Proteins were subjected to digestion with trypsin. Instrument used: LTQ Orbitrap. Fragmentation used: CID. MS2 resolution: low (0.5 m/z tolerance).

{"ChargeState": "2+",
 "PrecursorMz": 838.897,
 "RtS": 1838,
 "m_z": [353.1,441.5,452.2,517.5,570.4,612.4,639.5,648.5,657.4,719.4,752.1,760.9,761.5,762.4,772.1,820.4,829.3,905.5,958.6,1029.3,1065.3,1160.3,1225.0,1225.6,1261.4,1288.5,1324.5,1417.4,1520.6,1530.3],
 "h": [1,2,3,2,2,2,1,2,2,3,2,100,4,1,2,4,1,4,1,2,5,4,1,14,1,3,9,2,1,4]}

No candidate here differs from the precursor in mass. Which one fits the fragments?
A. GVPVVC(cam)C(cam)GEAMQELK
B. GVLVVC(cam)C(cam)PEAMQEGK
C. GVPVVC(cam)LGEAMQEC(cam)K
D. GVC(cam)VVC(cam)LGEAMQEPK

Which one? A, GVPVVC(cam)C(cam)GEAMQELK. b and y ions with a match: 20 for A, 3 for B, 9 for C and 4 for D.

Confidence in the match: 0.99
Peak assignments:
b4	353.1
b5	452.2
y5	648.5
y6	719.4
y13^2	760.9
b8	829.3
y8	905.5
b10	1029.3
y9	1065.3
b11	1160.3
y10	1225.6
b12	1288.5
y11	1324.5
b13	1417.4